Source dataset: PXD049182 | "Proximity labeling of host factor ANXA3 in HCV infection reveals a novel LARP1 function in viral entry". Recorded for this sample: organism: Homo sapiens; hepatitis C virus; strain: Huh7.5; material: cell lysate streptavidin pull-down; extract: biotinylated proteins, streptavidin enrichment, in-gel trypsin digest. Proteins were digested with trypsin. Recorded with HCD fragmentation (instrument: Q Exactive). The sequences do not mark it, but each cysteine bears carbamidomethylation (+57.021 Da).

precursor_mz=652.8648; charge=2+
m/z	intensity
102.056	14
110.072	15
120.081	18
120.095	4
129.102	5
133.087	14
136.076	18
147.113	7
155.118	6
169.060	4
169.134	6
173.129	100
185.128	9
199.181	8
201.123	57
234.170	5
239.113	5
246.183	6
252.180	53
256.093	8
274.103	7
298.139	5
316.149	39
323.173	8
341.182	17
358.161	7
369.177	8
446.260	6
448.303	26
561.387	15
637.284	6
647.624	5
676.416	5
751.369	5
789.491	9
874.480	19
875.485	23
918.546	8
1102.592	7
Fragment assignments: y2 252.180, y4 448.303, y5 561.387, y6 676.416, y7 789.491, y8 918.546, b3 274.103, y2-H2O 234.170, b2-H2O 169.060, b3-H2O 256.093, b4-H2O 369.177, a1 102.056, internal EID 358.161
Assignment: EGSIEIDIPVPK(+8.01), 0.99
Mods: a heavy SILAC label on K12 | Calculated monoisotopic mass: 1303.7115 Da | Error: +2.7 ppm | Explained intensity: 29% | Bonds covered: 7 of 11 | Neutral mass: 1303.715 Da | Order taken from the database: E1-S3, P9-V10, P11-K12